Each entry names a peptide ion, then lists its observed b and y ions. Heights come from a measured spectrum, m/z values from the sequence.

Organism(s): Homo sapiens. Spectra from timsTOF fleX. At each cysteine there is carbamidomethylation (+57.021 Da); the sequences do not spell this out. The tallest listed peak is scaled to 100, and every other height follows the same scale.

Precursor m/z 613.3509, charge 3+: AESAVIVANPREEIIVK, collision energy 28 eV
(359.16; 56) b4
(458.22; 51) b5
(549.32; 78) y9^2
(571.31; 25) b6
(584.84; 87) y10^2
(634.37; 82) y11^2
(690.91; 100) y12^2
(740.45; 82) y13^2
(741.41; 19) b8
(775.97; 73) y14^2
(819.48; 49) y15^2
(1168.67; 30) y10

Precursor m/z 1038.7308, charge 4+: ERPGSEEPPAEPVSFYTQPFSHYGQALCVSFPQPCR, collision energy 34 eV
(432.20; 30) y3
(560.26; 47) y4
(575.76; 69) y9^2
(590.27; 64) b11^2
(657.31; 55) y5
(688.33; 31) b13^2
(785.34; 11) b7
(804.38; 8) y6
(805.38; 48) b15^2
(891.41; 100) y7
(990.48; 34) y8
(1001.46; 54) b18^2
(1076.00; 59) y18^2
(1140.03; 50) y19^2
(1150.51; 39) y9
(1179.53; 18) b11
(1190.55; 43) y20^2
(1272.08; 70) y21^2
(1389.13; 58) y23^2
(1409.64; 68) b25^2
(1445.16; 52) b26^2
(1501.70; 39) b27^2
(1581.72; 23) b28^2

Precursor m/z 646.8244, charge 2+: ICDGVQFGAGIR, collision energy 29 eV
(345.22; 56) y3
(389.15; 35) b3
(416.26; 48) y4
(446.17; 40) b4
(473.28; 76) y5
(545.24; 54) b5
(620.35; 46) y6
(673.30; 40) b6
(748.41; 85) y7
(820.37; 25) b7
(847.48; 41) y8
(904.50; 69) y9
(948.42; 38) b9
(1019.53; 100) y10
(1118.53; 32) b11
(1179.56; 20) y11

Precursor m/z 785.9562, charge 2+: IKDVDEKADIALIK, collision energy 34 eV
(357.21; 30) b3
(444.32; 78) y4
(456.28; 100) b4
(557.40; 44) y5
(571.31; 66) b5
(672.43; 65) y6
(700.35; 74) b6
(743.47; 49) y7
(828.45; 56) b7
(871.56; 72) y8
(1000.60; 55) y9
(1014.51; 37) b9
(1198.63; 37) b11
(1329.73; 39) y12

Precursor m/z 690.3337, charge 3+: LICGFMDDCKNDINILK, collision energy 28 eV
(373.28; 51) y3
(559.31; 77) y9^2
(591.30; 32) b5
(616.82; 31) y10^2
(739.85; 32) y12^2
(813.39; 40) y13^2
(829.48; 19) y7
(841.90; 78) y14^2
(848.86; 55) b14^2
(921.91; 100) y15^2
(978.45; 28) y16^2
(1117.60; 28) y9

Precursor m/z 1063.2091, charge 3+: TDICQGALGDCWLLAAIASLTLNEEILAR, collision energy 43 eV
(246.16; 31) y2
(330.17; 34) b3
(359.24; 63) y3
(472.32; 85) y4
(490.20; 21) b4
(586.34; 69) y10^2
(601.37; 66) y5
(618.26; 96) b5
(665.37; 52) y12^2
(675.28; 42) b6
(730.41; 53) y6
(746.31; 11) b7
(844.45; 100) y7
(849.49; 30) y16^2
(859.40; 52) b8
(916.42; 53) b9
(957.54; 38) y8
(1031.45; 46) b10
(1058.58; 65) y9
(1171.67; 74) y10
(1191.48; 35) b11
(1221.66; 44) y22^2
(1258.70; 54) y11
(1285.69; 36) y24^2
(1329.74; 52) y12
(1377.56; 21) b12
(1442.82; 73) y13
(1513.86; 27) y14
(1543.79; 10) y28^2
(1603.72; 26) b14

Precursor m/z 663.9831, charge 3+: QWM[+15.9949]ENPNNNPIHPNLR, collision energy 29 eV
(315.15; 46) b2
(423.75; 10) y7^2
(499.30; 43) y4
(636.36; 70) y5
(643.34; 100) y11^2
(700.36; 10) y12^2
(749.44; 33) y6
(764.88; 70) y13^2
(846.49; 73) y7
(960.54; 36) y8
(1144.45; 44) b9

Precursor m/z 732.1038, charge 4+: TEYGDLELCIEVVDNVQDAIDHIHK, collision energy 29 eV
(381.72; 30) y6^2
(397.26; 50) y3
(534.31; 54) y4
(538.78; 61) y9^2
(566.21; 49) b5
(588.31; 27) y10^2
(645.33; 77) y11^2
(649.34; 46) y5
(679.29; 61) b6
(702.85; 60) y12^2
(752.38; 81) y13^2
(762.43; 24) y6
(801.92; 63) y14^2
(808.34; 97) b7
(833.46; 54) y7
(866.44; 100) y15^2
(921.42; 51) b8
(922.98; 59) y16^2
(948.49; 50) y8
(1002.99; 39) y17^2
(1059.54; 34) y18^2
(1076.55; 42) y9
(1081.45; 41) b9
(1124.06; 54) y19^2
(1194.53; 26) b10
(1323.58; 34) b11
(1404.69; 10) y12
(1503.76; 8) y13

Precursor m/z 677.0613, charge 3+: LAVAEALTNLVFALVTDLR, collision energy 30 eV
(288.20; 53) y2
(603.35; 100) y5
(716.43; 55) y6
(769.45; 38) b8
(787.47; 33) y7
(883.49; 10) b9
(934.54; 13) y8
(1033.60; 11) y9
(1545.90; 10) y14

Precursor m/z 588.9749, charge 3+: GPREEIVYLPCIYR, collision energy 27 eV
(354.68; 37) y5^2
(569.27; 28) b5
(611.30; 43) y4
(708.35; 100) y5
(781.42; 31) b7
(821.43; 26) y6
(944.48; 20) b8
(1057.57; 6) b9

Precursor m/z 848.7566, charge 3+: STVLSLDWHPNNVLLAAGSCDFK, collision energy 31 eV
(294.18; 34) y2
(401.24; 61) b4
(484.73; 74) y9^2
(488.27; 79) b5
(541.27; 100) y10^2
(569.24; 46) y4
(601.36; 72) b6
(625.81; 76) b11^2
(656.27; 91) y5
(713.29; 74) y6
(716.38; 61) b7
(732.37; 74) b13^2
(784.33; 59) y7
(788.91; 89) b14^2
(845.45; 86) b15^2
(855.37; 84) y8
(880.97; 58) b16^2
(902.46; 46) b8
(914.94; 80) y16^2
(916.49; 76) b17^2
(945.00; 79) b18^2
(968.45; 92) y9
(972.46; 91) y17^2
(988.52; 55) b19^2
(1029.00; 43) y18^2
(1039.52; 47) b9
(1072.52; 62) y19^2
(1081.53; 26) y10
(1129.06; 74) y20^2
(1178.59; 96) y21^2

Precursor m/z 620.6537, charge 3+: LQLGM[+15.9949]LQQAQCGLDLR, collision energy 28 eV
(288.20; 31) y2
(403.23; 46) y3
(559.29; 67) b5
(573.34; 62) y5
(594.79; 47) y10^2
(672.37; 45) b6
(733.37; 69) y6
(753.36; 100) y13^2
(800.43; 30) b7
(809.91; 49) y14^2
(861.42; 52) y7
(928.49; 43) b8
(932.46; 44) y8
(999.53; 10) b9
(1060.52; 35) y9
(1287.62; 22) b11
(1344.64; 41) b12

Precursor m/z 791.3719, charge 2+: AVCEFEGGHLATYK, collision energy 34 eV
(411.22; 100) y3
(460.19; 53) b4
(482.26; 19) y4
(595.34; 31) y5
(607.25; 9) b5
(736.30; 24) b6
(789.43; 26) y7
(846.45; 71) y8
(850.34; 55) b8
(975.49; 47) y9
(987.40; 45) b9
(1122.56; 31) y10
(1411.63; 19) y12

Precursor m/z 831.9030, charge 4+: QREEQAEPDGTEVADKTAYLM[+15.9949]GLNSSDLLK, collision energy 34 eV
(371.68; 73) b6^2
(436.20; 27) b7^2
(488.31; 22) y4
(542.24; 77) b9^2
(543.25; 42) b4
(547.28; 48) y10^2
(575.34; 58) y5
(603.82; 56) y11^2
(621.27; 61) b11^2
(662.37; 51) y6
(735.33; 32) b13^2
(742.35; 39) b6
(770.85; 47) b14^2
(776.41; 35) y7
(835.45; 44) y15^2
(871.39; 100) b7
(889.50; 32) y8
(892.96; 30) y16^2
(946.52; 15) y9
(978.01; 41) y18^2
(978.45; 43) b18^2
(1059.98; 45) b19^2
(1093.56; 16) y10
(1121.57; 8) y21^2
(1179.08; 57) y22^2
(1227.61; 64) y23^2
(1370.58; 47) b12